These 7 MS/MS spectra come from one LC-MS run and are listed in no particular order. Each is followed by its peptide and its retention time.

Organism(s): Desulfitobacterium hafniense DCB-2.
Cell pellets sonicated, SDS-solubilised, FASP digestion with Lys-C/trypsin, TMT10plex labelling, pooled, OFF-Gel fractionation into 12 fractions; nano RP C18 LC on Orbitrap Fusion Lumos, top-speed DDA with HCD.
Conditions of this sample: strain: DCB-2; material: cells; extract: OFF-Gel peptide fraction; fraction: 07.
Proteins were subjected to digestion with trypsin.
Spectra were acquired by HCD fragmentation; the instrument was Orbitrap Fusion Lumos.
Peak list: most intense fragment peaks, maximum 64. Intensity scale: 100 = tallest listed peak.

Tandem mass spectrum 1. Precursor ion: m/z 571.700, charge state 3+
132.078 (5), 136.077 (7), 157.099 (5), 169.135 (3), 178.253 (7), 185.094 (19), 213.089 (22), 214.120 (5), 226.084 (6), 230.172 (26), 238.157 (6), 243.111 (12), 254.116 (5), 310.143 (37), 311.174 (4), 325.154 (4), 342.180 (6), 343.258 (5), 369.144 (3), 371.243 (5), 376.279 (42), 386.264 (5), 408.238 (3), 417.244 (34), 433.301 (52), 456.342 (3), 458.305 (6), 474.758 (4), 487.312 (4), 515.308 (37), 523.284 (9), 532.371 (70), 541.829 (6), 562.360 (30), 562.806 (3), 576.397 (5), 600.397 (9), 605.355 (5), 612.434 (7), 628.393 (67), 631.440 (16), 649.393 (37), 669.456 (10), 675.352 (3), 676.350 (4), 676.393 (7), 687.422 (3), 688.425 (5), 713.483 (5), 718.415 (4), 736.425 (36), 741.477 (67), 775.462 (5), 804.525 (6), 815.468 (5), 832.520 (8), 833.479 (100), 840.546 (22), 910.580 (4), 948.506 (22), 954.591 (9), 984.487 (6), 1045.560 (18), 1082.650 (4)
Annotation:
mz,ion
532.371,y3
741.477,b5
628.393,b4
433.301,y2
376.279,y1
515.308,b3
230.172,tag ion
840.546,b6
631.440,y4
954.591,b7
600.397,a4
342.180,internal VNQ
713.483,a5
386.264,b2
487.312,a3
1082.650,b8
Interpretation: [TMT6plex]-GVEILVNQVVGK[TMT6plex] (99%)
RT (min): 105.7

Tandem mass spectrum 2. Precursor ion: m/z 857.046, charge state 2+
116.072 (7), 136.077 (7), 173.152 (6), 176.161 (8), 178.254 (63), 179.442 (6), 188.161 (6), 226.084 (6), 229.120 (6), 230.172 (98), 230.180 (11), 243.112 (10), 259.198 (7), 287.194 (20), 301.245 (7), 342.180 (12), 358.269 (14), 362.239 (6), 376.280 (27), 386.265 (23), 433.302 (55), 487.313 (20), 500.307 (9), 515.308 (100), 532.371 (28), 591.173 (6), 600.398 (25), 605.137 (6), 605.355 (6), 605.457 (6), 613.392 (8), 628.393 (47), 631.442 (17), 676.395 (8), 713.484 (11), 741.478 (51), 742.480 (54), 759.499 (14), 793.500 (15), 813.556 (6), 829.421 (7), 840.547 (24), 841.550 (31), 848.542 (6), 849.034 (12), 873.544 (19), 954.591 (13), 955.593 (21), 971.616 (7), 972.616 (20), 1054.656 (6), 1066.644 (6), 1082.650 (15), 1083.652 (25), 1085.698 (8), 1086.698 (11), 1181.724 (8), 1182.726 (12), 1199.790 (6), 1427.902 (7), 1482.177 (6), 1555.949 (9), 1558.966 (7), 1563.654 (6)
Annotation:
mz,ion
515.308,b3
230.172,tag ion
433.302,y2
742.480,y5-NH3
741.478,b5
628.393,b4
532.371,y3
376.280,y1
600.398,a4
840.547,b6
386.265,b2
955.593,y7-NH3
487.313,a3
287.194,b1
972.616,y7
873.544,y6
631.442,y4
1082.650,b8
358.269,a2
759.499,y5
954.591,b7
342.180,internal VNQ
1086.698,y8 isotope
713.484,a5
243.112,internal NQ
1085.698,y8
1181.724,b9
259.198,a1
1054.656,a8
229.120,internal VE
Interpretation: [TMT6plex]-GVEILVNQVVGK[TMT6plex] (99%)
RT (min): 105.6

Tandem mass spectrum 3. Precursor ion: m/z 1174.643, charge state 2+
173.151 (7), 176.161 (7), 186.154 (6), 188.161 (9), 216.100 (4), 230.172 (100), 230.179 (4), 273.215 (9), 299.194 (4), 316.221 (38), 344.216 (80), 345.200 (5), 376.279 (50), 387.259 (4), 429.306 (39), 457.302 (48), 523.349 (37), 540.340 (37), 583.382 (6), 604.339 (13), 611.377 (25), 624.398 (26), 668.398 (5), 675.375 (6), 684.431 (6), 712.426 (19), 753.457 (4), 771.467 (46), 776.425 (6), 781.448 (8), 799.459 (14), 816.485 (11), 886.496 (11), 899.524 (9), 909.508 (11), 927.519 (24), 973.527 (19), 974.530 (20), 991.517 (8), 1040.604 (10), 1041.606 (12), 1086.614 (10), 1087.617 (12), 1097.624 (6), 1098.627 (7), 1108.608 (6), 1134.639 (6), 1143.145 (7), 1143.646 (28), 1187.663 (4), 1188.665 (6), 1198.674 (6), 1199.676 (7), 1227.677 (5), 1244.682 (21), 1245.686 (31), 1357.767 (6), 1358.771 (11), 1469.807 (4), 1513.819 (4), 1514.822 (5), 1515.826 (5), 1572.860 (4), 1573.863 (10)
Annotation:
mz,ion
230.172,tag ion
344.216,b1
376.279,y1
457.302,b2
771.467,y4
429.306,a2
316.221,a1
540.340,b3-CH4SO
523.349,y2
1245.686,y9 isotope
624.398,y3
611.377,b4-CH4SO
927.519,b7-CH4SO
1244.682,y9
974.530,y6 isotope
712.426,b5-CH4SO
973.527,y6
799.459,b6-CH4SO
604.339,b3
1087.617,y7 isotope
1041.606,b8-CH4SO isotope
886.496,y5
1040.604,b8-CH4SO
1086.614,y7
991.517,b7
1199.676,b10-CH4SO isotope
1098.627,b9-CH4SO isotope
1097.624,b9-CH4SO
1198.674,b10-CH4SO
1357.767,y10
675.375,b4
776.425,b5
1515.826,b13-CH4SO 2nd isotope
1514.822,b13-CH4SO isotope
753.457,y4-H2O
1187.663,y8
1572.860,y12
216.100,internal SQ
1513.819,b13-CH4SO
Interpretation: [TMT6plex]-NLM[Oxidation]ATSQIGTLSDFTFK[TMT6plex] (99%)
RT (min): 108.1

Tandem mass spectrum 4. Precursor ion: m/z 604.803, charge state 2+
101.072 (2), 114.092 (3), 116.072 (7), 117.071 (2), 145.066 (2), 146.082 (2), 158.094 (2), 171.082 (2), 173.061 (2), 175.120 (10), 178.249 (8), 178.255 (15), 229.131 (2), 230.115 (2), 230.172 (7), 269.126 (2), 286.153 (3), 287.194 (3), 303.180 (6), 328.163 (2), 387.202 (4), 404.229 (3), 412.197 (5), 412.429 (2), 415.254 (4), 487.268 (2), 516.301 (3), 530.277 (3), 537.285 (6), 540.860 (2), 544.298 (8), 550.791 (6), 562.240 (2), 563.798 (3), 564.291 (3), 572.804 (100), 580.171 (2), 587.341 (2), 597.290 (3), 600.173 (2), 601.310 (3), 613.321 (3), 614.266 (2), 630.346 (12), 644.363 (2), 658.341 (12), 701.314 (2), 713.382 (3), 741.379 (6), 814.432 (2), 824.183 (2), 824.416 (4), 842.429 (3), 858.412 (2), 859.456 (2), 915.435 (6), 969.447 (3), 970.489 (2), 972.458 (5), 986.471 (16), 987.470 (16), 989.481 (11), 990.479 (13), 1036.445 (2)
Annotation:
mz,ion
572.804,precursor-CH4SO^2+
630.346,a4
658.341,b4
175.120,y1
544.298,b3
230.172,tag ion
741.379,b5-CH4SO
303.180,y2
387.202,y3-NH3
415.254,b2
404.229,y3
516.301,a3
287.194,b1
286.153,y2-NH3
601.310,y5-CH4SO
842.429,b6-CH4SO
158.094,y1-NH3
970.489,b7-CH4SO
101.072,immonium Q
858.412,y7-CH4SO
487.268,y4-CH4SO
Interpretation: [TMT6plex]-GQENM[Oxidation]TQR (99%)
RT (min): 31.2

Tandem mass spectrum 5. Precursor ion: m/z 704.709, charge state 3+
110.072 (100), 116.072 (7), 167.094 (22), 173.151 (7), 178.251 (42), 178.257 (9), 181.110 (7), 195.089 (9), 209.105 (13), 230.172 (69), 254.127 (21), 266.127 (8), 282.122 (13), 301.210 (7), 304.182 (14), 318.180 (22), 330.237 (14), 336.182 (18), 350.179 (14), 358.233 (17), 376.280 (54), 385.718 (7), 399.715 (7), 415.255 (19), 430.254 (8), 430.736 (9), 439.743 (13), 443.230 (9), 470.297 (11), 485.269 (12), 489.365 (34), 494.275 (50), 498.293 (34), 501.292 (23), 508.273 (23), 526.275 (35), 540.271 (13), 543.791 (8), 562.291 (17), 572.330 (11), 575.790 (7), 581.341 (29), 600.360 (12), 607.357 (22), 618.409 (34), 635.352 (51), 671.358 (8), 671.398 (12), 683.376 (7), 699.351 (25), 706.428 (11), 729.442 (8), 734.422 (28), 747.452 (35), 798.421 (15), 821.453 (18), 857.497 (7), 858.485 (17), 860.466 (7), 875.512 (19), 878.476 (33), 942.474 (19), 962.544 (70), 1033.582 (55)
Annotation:
mz,ion
110.072,immonium H
962.544,y6
230.172,tag ion
1033.582,y7
376.280,y1
635.352,b4-CH4SO
747.452,y4
498.293,b3-CH4SO
618.409,y3
489.365,y2
878.476,b7-CH4SO
734.422,b5-CH4SO
699.351,b4
167.094,internal GH-CO
942.474,b7
415.255,b2
875.512,y5
821.453,b6-CH4SO
358.233,b1
858.485,y5-NH3
562.291,b3
798.421,b5
350.179,b4^2+
330.237,a1
282.122,internal SGH
540.271,b8^2+
209.105,internal HA
195.089,internal GH
443.230,b6^2+
266.127,internal GHA
671.358,a4
729.442,y4-H2O
683.376,precursor-CH4SO^3+
399.715,b5^2+
575.790,b9^2+
181.110,internal HA-CO
857.497,y5-H2O
Interpretation: [TMT6plex]-QGM[Oxidation]HVSGHASQEELK[TMT6plex] (99%)
RT (min): 46.9

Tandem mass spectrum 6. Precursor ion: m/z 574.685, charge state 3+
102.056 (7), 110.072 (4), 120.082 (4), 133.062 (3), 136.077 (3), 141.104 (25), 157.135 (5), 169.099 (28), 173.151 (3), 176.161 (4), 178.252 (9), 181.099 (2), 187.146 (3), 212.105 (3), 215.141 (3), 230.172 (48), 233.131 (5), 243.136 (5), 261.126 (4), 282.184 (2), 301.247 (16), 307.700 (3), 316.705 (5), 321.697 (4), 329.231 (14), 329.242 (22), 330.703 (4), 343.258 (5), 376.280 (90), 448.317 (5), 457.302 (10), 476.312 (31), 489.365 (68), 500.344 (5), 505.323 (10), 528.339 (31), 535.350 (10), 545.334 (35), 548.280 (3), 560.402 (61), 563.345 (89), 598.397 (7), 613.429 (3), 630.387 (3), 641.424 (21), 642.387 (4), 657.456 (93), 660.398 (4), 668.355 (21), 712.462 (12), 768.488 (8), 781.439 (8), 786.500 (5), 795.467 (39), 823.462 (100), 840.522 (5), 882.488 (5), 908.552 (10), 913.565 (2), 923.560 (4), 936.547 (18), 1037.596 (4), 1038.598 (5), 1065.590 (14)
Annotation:
mz,ion
823.462,b5
657.456,y4
376.280,y1
563.345,b3
489.365,y2
560.402,y3
230.172,tag ion
795.467,a5
545.334,b3-H2O
476.312,b2
169.099,internal PA
141.104,internal PA-CO
329.242,b1
936.547,b6
301.247,a1
329.231,y4^2+
1065.590,b7
908.552,a6
535.350,a3
768.488,y5-H2O
102.056,immonium E
448.317,a2
233.131,internal PY-CO
786.500,y5
243.136,internal LE
1038.598,a7 isotope
642.387,b4-H2O
1037.596,a7
261.126,internal PY
120.082,immonium F
660.398,b4
136.077,immonium Y
215.141,internal LE-CO
282.184,internal PAI
Interpretation: [TMT6plex]-VFSPYLEPAIK[TMT6plex] (99%)
RT (min): 105.4

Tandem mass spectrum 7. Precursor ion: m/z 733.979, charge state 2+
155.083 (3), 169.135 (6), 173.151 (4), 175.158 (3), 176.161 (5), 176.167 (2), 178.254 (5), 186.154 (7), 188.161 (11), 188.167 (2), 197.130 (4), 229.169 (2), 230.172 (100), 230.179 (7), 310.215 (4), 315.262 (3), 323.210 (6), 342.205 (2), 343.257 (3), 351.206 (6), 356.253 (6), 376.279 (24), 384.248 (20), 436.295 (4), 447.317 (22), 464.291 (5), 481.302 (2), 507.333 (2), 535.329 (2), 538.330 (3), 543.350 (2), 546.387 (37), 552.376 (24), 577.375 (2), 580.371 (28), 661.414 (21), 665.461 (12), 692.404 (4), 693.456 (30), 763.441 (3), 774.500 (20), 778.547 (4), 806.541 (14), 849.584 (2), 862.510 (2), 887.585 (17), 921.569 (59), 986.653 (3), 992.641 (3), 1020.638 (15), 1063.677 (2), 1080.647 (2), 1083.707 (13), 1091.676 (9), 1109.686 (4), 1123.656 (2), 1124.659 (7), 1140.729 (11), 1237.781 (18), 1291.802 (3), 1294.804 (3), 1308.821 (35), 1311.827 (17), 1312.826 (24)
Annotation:
mz,ion
230.172,tag ion
921.569,b7
546.387,y3
693.456,b5
580.371,b4
376.279,y1
552.376,a4
447.317,y2
661.414,y4
384.248,b2
774.500,y5
887.585,y6
1020.638,b8
806.541,b6
1083.707,y8
665.461,a5
1140.729,y9
1091.676,b9
356.253,a2
169.135,internal PV-CO
197.130,internal PV
778.547,a6
310.215,internal PVL
992.641,a8
986.653,y7
538.330,internal PVLID
155.083,internal GP
481.302,b3
342.205,internal LID
1063.677,a9
Interpretation: [TMT6plex]-PGPVLIDVAK[TMT6plex] (99%)
RT (min): 95.2